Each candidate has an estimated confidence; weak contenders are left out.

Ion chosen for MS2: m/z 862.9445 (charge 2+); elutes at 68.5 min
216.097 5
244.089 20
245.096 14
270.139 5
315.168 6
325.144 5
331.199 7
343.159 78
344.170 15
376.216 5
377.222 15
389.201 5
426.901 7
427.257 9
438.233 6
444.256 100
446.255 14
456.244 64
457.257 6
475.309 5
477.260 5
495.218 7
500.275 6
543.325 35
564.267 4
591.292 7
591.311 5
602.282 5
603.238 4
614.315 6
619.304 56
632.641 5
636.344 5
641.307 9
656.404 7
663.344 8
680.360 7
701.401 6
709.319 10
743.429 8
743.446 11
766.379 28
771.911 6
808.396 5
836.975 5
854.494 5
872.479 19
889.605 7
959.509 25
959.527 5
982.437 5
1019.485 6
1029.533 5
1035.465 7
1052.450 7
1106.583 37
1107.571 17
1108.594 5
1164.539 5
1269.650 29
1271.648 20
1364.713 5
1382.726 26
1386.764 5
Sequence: (+57.02)-DAVLYFSESLVPTAR
Confidence: 70%
Peaks accounted for:
| m/z | ion |
|---|---|
| 444.256 | y4+ |
| 543.325 | y5+ +V |
| 656.404 | y6+ +L |
| 743.446 | y7+ +S |
| 872.479 | y8+ +E |
| 959.509 | y9+ +S |
| 1106.583 | y10+ +F |
| 1269.650 | y11+ +Y |
| 1382.726 | y12+ +L |
| 244.089 | b2+ +(+57.02)-DA |
| 343.159 | b3+ +V |
| 456.244 | b4+ +L |
| 619.304 | b5+ +Y |
| 766.379 | b6+ +F |
| 982.437 | b8+ +SE |
| 1364.713 | y12-H2O+ |
| 325.144 | b3-H2O+ |
| 438.233 | b4-H2O+ |
| 1164.539 | b10-H2O+ |
| 216.097 | a2+ |
| 315.168 | a3+ |
| 591.311 | a5+ |

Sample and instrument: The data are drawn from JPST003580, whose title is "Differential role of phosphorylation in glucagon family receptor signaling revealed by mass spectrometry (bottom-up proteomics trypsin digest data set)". This one is from Homo sapiens. Experimental condition: strain: FreeStyle 293-F; material: cells; treatment: biotinylated GCGR agonist; dose: 1 µM; time: 10 min. The sample was digested using trypsin.